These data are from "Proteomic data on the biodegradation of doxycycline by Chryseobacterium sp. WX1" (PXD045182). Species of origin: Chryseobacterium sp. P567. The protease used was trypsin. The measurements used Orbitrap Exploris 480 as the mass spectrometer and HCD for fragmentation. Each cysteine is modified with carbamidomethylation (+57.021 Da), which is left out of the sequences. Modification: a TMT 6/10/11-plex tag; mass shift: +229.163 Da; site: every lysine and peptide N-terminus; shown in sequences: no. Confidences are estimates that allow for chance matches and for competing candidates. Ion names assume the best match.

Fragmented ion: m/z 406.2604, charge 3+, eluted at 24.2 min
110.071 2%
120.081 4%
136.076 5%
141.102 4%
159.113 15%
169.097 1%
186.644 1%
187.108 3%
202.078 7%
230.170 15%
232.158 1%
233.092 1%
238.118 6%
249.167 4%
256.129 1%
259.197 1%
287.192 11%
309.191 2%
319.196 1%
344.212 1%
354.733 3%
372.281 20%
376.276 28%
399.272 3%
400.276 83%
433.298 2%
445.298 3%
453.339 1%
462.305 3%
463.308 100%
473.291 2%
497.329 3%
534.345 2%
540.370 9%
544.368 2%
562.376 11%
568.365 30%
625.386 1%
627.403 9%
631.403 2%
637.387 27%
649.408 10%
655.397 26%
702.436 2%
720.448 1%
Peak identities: 141.10 is int(PA-CO); 159.11 is int(SV-CO); 169.10 is int(PA); 187.11 is int(SV); 230.17 is whole tag; 232.16 is y2^2; 238.12 is int(PAS-H2O); 256.13 is int(PAS); 259.20 is a1; 287.19 is b1; 372.28 is a2; 376.28 is y1; 400.28 is b2; 445.30 is y2-H2O; 463.31 is y2; 497.33 is b3; 540.37 is a4; 544.37 is y3-H2O; 562.38 is y3; 568.37 is b4; 627.40 is a5; 631.40 is y4-H2O; 637.39 is b5-H2O; 649.41 is y4; 655.40 is b5; 702.44 is y5-H2O; 720.45 is y5
Interpretation: GIPASVSK
Confidence: near certain, 99%
Molecular formula: C49[13C]8H99N11[15N]2O15 | Calculated monoisotopic mass: 1215.7593 Da | Precursor mass error: +0.1 ppm | Bond coverage: 7 of 7 | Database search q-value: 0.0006 | Neutral mass: 1215.759 Da